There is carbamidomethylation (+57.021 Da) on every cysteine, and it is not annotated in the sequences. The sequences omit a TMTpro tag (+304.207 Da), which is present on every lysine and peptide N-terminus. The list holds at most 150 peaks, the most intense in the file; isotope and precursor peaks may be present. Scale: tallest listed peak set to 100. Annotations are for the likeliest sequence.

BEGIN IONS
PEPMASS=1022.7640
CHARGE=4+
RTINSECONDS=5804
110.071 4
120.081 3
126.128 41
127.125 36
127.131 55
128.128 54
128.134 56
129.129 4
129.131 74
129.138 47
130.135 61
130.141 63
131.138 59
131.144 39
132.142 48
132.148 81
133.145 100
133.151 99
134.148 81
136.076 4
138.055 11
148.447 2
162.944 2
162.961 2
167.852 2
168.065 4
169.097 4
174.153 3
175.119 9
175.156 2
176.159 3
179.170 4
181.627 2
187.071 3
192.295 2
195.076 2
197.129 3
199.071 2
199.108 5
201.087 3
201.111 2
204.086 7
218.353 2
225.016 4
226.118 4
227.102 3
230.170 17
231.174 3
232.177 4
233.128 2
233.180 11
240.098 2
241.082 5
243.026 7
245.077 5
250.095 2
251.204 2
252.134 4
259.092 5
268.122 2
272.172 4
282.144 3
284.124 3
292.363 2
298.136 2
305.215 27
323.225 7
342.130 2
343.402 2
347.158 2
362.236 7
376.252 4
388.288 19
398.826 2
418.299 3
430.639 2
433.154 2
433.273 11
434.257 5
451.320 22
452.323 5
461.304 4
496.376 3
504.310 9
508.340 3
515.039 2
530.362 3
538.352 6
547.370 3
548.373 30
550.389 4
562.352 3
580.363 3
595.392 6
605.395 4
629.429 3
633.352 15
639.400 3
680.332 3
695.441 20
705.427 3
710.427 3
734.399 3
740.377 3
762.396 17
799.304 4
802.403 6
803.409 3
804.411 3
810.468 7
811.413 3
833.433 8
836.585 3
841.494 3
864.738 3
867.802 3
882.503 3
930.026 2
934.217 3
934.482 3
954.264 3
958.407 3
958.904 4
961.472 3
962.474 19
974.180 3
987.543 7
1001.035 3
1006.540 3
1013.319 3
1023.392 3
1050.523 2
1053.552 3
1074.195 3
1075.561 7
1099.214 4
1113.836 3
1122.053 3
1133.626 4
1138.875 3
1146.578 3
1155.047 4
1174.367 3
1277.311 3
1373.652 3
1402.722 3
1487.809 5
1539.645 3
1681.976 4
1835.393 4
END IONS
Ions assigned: {"120.08": "immonium F", "126.13": "tag reporter", "127.13": "tag reporter", "127.13": "tag reporter", "128.13": "tag reporter", "128.13": "tag reporter", "129.13": "tag reporter", "129.13": "tag reporter", "129.14": "tag reporter", "130.14": "tag reporter", "130.14": "tag reporter", "131.14": "tag reporter", "131.14": "tag reporter", "132.14": "tag reporter", "132.15": "tag reporter", "133.15": "tag reporter", "133.15": "tag reporter", "134.15": "tag reporter", "305.22": "intact tag", "362.24": "b1", "433.27": "b2", "451.32": "y1", "452.32": "y1 isotope", "504.31": "b3", "530.36": "y2-H2O", "548.37": "y2", "629.43": "int KPV", "633.35": "b4", "695.44": "y3", "705.43": "y10^3", "734.40": "a5", "762.40": "b5", "810.47": "y4", "833.43": "b6", "841.49": "y9^2", "934.48": "a7", "962.47": "b7", "987.54": "int PVKQDD", "1053.55": "y6", "1075.56": "b8", "1155.05": "b16-H3PO4^2", "1681.98": "y9"}
Best candidate: GAAEEAELEDS[+79.9663]DDEEKPVKQDDFPK
Confidence: 0.99
Monoisotopic mass: 4087.0305 Da; Matched intensity: 76%; Cleavages seen: 15 of 24; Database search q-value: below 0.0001; Observed mass: 4087.027 Da; Residues the ladder does not order: E9-E15, P17-K19, Q20-D21

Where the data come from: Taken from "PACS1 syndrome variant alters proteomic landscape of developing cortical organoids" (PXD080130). The sample derives from Homo sapiens. Sample details: material: cortical organoids. Peptides were generated by digestion with trypsin. Which instrument and fragmentation? Orbitrap Fusion Lumos and HCD.